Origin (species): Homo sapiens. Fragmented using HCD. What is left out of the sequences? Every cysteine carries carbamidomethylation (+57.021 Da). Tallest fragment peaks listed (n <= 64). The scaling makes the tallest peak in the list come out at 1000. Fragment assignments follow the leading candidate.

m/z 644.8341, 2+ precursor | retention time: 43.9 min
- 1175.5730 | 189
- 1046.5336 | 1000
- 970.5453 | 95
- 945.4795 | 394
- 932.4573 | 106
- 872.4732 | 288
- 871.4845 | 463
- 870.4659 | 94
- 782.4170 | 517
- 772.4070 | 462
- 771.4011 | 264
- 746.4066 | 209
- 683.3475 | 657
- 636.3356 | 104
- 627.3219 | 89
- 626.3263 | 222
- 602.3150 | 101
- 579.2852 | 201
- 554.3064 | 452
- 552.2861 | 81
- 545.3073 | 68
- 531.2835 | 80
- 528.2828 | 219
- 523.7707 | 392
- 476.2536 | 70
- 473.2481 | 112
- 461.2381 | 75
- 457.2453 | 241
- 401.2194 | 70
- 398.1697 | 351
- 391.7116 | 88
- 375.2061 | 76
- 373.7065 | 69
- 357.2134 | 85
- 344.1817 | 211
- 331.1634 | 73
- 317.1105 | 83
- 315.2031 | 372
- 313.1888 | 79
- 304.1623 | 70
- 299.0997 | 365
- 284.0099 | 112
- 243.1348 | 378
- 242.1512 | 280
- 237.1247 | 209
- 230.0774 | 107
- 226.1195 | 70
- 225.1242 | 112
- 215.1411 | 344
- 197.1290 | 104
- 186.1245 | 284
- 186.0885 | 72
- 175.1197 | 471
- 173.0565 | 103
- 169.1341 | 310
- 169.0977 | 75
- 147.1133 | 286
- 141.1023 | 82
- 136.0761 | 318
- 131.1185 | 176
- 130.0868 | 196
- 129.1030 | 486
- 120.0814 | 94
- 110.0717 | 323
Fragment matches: {"y1+ +R": 175.12, "y2+ +E": 304.16, "y4+ +HI": 554.31, "y5+ +E": 683.35, "y6+ +V": 782.42, "y6++": 391.71, "y7+ +Y": 945.48, "y7++": 473.25, "y8+ +T": 1046.53, "y8++": 523.77, "y9+ +Q[Deamidated]": 1175.57, "b2+ +IQ[Deamidated]": 243.13, "b3+ +T": 344.18, "y9-H2O++": 579.29, "b2-H2O+": 225.12, "a2+": 215.14, "imm(H)": 110.07, "imm(Y)": 136.08}
Rank 1: IQ[Deamidated]TYVEHIER
Conf.: 0.99
Modified residues: deamidation on Q2 | Formula: C57H89N15O19 | Calculated mass: 1287.6459 Da | Precursor mass error: +6.0 ppm | Matched intensity: 44% | Backbone bonds with an ion: 8 of 9 | Protein's organism: Homo sapiens | Order taken from the database: H7-I8